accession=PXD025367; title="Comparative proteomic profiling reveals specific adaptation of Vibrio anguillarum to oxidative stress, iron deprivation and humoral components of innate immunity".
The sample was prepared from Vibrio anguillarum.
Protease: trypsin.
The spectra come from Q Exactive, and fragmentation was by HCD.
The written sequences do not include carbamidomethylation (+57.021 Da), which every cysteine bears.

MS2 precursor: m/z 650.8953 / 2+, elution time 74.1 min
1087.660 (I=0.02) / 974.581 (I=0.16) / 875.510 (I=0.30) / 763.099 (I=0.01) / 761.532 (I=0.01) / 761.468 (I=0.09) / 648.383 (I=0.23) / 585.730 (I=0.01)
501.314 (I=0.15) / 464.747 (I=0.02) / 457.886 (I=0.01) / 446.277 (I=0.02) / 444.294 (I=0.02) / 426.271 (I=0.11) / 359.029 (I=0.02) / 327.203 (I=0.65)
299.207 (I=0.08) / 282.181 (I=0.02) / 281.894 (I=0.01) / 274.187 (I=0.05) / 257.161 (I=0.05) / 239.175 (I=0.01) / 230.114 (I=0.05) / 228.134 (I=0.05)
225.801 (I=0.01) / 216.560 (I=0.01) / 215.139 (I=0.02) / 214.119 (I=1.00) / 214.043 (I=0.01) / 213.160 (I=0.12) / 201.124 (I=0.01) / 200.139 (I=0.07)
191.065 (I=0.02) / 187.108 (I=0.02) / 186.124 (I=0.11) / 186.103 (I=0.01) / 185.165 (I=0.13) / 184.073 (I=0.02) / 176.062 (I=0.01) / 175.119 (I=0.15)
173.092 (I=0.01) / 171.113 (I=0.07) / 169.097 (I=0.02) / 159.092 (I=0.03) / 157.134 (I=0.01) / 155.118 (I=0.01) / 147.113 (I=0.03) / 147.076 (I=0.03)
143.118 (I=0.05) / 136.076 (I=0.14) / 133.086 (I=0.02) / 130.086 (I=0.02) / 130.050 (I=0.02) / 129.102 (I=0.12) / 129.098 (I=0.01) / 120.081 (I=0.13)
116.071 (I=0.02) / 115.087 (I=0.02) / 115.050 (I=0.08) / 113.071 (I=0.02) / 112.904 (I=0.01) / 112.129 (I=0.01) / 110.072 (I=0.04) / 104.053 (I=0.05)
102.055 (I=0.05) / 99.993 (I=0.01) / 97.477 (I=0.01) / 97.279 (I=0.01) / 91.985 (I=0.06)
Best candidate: (carb)-AVLVNIFGGIVR - 0.90
PTMs: carbamylation on the N-terminus
Calculated monoisotopic mass: 1299.7663 Da
Mass error: +7.5 ppm
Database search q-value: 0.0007
Protein's organism: Vibrio anguillarum
Residues the ladder does not order: G9-I10
Ion assignments: b1 115.050, Imm-F 120.081, int. GI-28 143.118, int. GI 171.113, y1 175.119, int. VL-28 185.165, a2 186.124, int. NI-28 200.139, int. VL 213.160, b2 214.119, int. NI 228.134, y2-17 257.161, y2 274.187, a3 299.207, b3 327.203, b4 426.271, y4 444.294, y5 501.314, y6 648.383, y7 761.468, y8 875.510, y9 974.581, y10 1087.660